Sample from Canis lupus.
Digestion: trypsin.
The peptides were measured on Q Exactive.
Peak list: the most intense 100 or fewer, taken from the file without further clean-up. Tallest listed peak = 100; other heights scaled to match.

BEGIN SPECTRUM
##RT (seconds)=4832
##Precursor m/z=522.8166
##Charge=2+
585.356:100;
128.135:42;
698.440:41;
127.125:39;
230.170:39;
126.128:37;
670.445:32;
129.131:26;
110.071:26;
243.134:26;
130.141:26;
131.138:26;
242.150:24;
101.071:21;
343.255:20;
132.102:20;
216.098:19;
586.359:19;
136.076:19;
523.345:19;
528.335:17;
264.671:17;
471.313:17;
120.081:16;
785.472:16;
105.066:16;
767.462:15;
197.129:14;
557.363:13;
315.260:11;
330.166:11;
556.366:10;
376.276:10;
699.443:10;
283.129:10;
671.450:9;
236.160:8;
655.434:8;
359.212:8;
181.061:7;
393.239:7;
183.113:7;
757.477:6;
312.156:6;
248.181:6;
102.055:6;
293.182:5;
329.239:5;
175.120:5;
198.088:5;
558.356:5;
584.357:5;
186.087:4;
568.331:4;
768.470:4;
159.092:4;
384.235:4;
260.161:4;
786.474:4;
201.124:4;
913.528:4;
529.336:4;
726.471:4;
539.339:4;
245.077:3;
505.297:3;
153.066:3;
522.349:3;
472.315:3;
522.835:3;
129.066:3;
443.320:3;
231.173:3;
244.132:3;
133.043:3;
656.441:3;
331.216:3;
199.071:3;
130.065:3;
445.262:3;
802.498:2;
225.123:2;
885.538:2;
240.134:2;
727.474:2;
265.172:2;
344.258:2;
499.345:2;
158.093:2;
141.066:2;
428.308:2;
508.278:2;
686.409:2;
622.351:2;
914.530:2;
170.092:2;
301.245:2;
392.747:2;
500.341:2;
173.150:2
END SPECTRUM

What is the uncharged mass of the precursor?
A neutral mass of 1043.619 Da follows from (m/z − 1.00728) × 2.

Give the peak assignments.
132.102 y1, 260.161 y2, 343.255 b1, 471.313 b2, 528.335 b3, 585.356 b4, 698.440 b5, 785.472 b6, 913.528 b7, 242.150 y2-H2O, 243.134 y2-NH3, 330.166 y3-NH3, 568.331 b4-NH3, 767.462 b6-H2O, 315.260 a1, 443.320 a2, 500.341 a3, 557.363 a4, 670.445 a5, 757.477 a6, 885.538 a7, 101.071 Imm-Q, 230.170 intact tag, 126.128 reporter, 127.125 reporter, 128.135 reporter, 129.131 reporter, 130.141 reporter, 131.138 reporter, 231.173 intact tag+i, 344.258 b1+i, 472.315 b2+i, 529.336 b3+i, 586.359 b4+i, 671.450 a5+i, 699.443 b5+i, 768.470 b6-H2O+i, 786.474 b6+i, 914.530 b7+i

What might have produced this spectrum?
[TMT6plex]-LQGGLSQL (99%)

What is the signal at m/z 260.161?
The signal at m/z 260.161 is annotated y2: the last 2 residues (QL), charge 1+.

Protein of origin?
Pregnancy zone protein-like (LOC611458, A0A8P0NTM6), residues 179 to 186 (not unique: other genes encoding it, 9).

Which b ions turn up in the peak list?
b1, b2, b3, b4, b5, b6 and b7.

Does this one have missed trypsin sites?
Zero.